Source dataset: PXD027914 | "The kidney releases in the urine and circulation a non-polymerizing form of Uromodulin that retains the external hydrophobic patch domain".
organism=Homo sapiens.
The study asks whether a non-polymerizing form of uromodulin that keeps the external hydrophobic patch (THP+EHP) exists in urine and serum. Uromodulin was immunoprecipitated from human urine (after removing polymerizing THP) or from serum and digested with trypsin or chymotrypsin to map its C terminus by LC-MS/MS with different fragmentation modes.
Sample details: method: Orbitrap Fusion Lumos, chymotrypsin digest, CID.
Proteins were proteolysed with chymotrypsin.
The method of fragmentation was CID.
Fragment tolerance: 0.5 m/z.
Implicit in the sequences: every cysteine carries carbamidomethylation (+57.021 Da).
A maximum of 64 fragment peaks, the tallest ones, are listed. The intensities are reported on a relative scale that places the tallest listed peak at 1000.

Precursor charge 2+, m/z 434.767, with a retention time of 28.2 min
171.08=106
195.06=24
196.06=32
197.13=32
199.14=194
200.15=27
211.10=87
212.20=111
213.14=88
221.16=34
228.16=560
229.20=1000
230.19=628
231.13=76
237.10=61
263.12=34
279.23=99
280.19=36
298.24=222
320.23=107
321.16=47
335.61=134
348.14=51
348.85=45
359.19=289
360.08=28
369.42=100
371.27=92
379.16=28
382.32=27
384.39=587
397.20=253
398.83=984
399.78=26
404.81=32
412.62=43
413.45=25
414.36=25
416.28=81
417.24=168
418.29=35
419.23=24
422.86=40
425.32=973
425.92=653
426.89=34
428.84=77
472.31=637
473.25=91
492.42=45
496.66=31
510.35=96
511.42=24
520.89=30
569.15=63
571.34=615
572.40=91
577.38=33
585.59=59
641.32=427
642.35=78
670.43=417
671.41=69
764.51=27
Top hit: TPVVLPRS
P(correct): 0.99
Monoisotopic mass: 867.5178 Da
Intensity explained: 42%
Cleavage: one end was not made by the enzyme
Residues the ladder does not order: P6-S8
Fragment assignments:
171.08=106 = a2
195.06=24 = unassigned
196.06=32 = unassigned
197.13=32 = unassigned
199.14=194 = b2
200.15=27 = unassigned
211.10=87 = unassigned
212.20=111 = unassigned
213.14=88 = unassigned
221.16=34 = unassigned
228.16=560 = unassigned
229.20=1000 = unassigned
230.19=628 = unassigned
231.13=76 = unassigned
237.10=61 = unassigned
263.12=34 = unassigned
279.23=99 = unassigned
280.19=36 = unassigned
298.24=222 = b3
320.23=107 = unassigned
321.16=47 = unassigned
335.61=134 = unassigned
348.14=51 = unassigned
348.85=45 = unassigned
359.19=289 = y3
360.08=28 = y3 M+1
369.42=100 = unassigned
371.27=92 = unassigned
379.16=28 = b4-H2O
382.32=27 = unassigned
384.39=587 = y7++
397.20=253 = b4
398.83=984 = unassigned
399.78=26 = unassigned
404.81=32 = unassigned
412.62=43 = unassigned
413.45=25 = unassigned
414.36=25 = unassigned
416.28=81 = unassigned
417.24=168 = unassigned
418.29=35 = unassigned
419.23=24 = unassigned
422.86=40 = unassigned
425.32=973 = precursor-H2O++
425.92=653 = unassigned
426.89=34 = unassigned
428.84=77 = unassigned
472.31=637 = y4
473.25=91 = y4 M+1
492.42=45 = b5-H2O
496.66=31 = unassigned
510.35=96 = b5
511.42=24 = b5 M+1
520.89=30 = unassigned
569.15=63 = unassigned
571.34=615 = y5
572.40=91 = y5 M+1
577.38=33 = unassigned
585.59=59 = unassigned
641.32=427 = unassigned
642.35=78 = unassigned
670.43=417 = y6
671.41=69 = y6 M+1
764.51=27 = unassigned